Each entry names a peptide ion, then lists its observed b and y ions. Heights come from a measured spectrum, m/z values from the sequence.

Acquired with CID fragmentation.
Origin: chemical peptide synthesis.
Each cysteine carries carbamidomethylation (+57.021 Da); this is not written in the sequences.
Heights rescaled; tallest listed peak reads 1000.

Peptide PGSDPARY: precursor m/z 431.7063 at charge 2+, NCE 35
155.081: 50 (b2)
242.114: 40 (b3)
253.640: 20 (y4(2+))
341.169: 70 (b7(2+))
357.140: 810 (b4)
409.219: 30 (y3)
506.272: 1000 (y4)
621.299: 50 (y5)
708.331: 120 (y6)
765.353: 140 (y7)

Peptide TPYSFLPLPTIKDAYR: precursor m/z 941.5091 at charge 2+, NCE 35
409.219: 50 (y3)
449.203: 30 (b4)
482.267: 20 (y8(2+))
524.246: 20 (y4)
587.335: 30 (y10(2+))
596.271: 20 (b5)
643.877: 20 (y11(2+))
652.341: 20 (y5)
709.356: 80 (b6)
717.411: 10 (y12(2+))
760.927: 60 (y13(2+))
765.425: 10 (y6)
842.459: 80 (y14(2+))
890.985: 50 (y15(2+))
919.492: 220 (b8)
963.526: 170 (y8)
1076.610: 30 (y9)
1173.663: 1000 (y10)
1286.747: 120 (y11)
1433.815: 30 (y12)
1473.799: 30 (b13)
1520.847: 30 (y13)

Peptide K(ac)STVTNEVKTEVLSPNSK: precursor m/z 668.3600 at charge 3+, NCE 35
229.634: 30 (b4(2+))
258.145: 90 (b2)
266.640: 10 (y5(2+))
323.182: 10 (y6(2+))
348.188: 10 (y3)
359.193: 70 (b3)
372.716: 10 (y7(2+))
437.237: 10 (y8(2+))
445.241: 140 (y4)
458.261: 70 (b4)
487.761: 10 (y9(2+))
515.282: 20 (b9(2+))
532.273: 320 (y5)
551.809: 120 (y10(2+))
559.309: 30 (b5)
565.806: 50 (b10(2+))
601.343: 170 (y11(2+))
630.328: 250 (b11(2+))
645.357: 300 (y6)
673.352: 10 (b6)
679.862: 50 (b12(2+))
722.886: 110 (y13(2+))
736.404: 50 (b13(2+))
744.425: 260 (y7)
773.410: 200 (y14(2+))
779.920: 40 (b14(2+))
802.394: 60 (b7)
822.944: 280 (y15(2+))
873.468: 1000 (y8)
885.468: 30 (b16(2+))
901.463: 100 (b8)
916.984: 300 (y17(2+))
928.984: 40 (b17(2+))
974.515: 140 (y9)
1029.557: 20 (b9)
1102.610: 30 (y10)
1201.679: 10 (y11)

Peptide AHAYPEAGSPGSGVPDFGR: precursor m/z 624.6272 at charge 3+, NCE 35
280.140: 10 (b3)
296.148: 180 (y5(2+))
345.682: 20 (y6(2+))
370.672: 20 (b7(2+))
379.209: 50 (y3)
399.182: 30 (b8(2+))
442.698: 120 (b9(2+))
443.204: 100 (b4)
491.225: 10 (b10(2+))
494.236: 20 (y4)
494.746: 990 (y10(2+))
519.736: 30 (b11(2+))
538.262: 40 (y11(2+))
540.257: 10 (b5)
563.252: 320 (b12(2+))
566.773: 30 (y12(2+))
591.289: 1000 (y5)
602.291: 20 (y13(2+))
641.297: 550 (b14(2+))
669.299: 30 (b6)
690.357: 40 (y6)
715.339: 30 (y15(2+))
740.336: 30 (b7)
747.378: 140 (y7)
797.358: 50 (b8)
820.871: 10 (b17(2+))
834.410: 50 (y8)
884.390: 390 (b9)
891.432: 50 (y9)
988.485: 90 (y10)
1182.517: 10 (b13)
1281.586: 50 (b14)